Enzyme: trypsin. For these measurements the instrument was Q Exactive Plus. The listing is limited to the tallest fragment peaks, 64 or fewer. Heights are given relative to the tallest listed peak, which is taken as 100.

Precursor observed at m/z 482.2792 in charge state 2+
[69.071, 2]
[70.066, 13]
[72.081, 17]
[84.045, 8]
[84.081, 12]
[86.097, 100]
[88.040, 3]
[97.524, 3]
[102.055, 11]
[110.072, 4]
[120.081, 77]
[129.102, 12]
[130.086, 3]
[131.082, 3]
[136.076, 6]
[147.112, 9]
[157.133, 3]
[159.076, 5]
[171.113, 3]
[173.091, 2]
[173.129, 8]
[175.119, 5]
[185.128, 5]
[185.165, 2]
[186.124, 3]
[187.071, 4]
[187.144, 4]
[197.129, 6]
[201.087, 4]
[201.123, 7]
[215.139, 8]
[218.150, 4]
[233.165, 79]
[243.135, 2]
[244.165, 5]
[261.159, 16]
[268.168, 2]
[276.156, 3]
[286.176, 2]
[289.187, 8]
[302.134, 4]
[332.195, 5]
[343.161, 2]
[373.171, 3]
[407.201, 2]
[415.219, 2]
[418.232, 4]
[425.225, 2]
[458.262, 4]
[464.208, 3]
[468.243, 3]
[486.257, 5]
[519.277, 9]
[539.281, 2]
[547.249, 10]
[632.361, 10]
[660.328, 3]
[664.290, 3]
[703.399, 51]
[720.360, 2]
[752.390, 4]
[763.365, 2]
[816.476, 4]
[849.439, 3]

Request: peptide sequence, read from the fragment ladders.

The precursor at m/z 482.2792 with charge 2+ has a neutral mass of 962.544 Da.

y series from the C-terminal end, starting value H2O + H+ (19.018):
y1 147.112: +128.094 = K
y2 218.150: +71.038 = A
y3 289.187: +71.037 = A
y4 418.232: +129.045 = E
y5 519.277: +101.045 = T
y6 632.361: +113.084 = L/I
y7 703.399: +71.038 = A
y8 816.476: +113.077 = L/I
Last y -> MH+ (whole peptide): 147.08 = F

b-ion ladder, read starting at the N-terminus, from a single proton (1.007):
b2 261.159: +260.152 = possibly F + L/I (order not shown)
b3 332.195: +71.036 = A

The match is FIALTEAAK (calculated mass 962.544 Da). Caveat: nothing in these steps tells L from I.

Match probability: 0.99
Fragment annotation: [(147.112, "y1"), (218.150, "y2"), (289.187, "y3"), (418.232, "y4"), (519.277, "y5"), (632.361, "y6"), (703.399, "y7"), (816.476, "y8"), (261.159, "b2"), (332.195, "b3"), (129.102, "y1-H2O"), (130.086, "y1-NH3"), (201.123, "y2-NH3"), (233.165, "a2"), (157.133, "internal IA-CO"), (173.091, "internal EA-CO"), (185.128, "internal IA"), (187.144, "internal LT-CO"), (197.129, "internal LT-H2O"), (201.087, "internal EA"), (215.139, "internal LT"), (286.176, "internal ALT"), (302.134, "internal TEA"), (373.171, "internal TEAA"), (415.219, "internal ALTE"), (84.045, "imm. E-H2O"), (84.081, "imm. K-NH3"), (86.097, "imm. L/I"), (102.055, "imm. E"), (120.081, "imm. F")]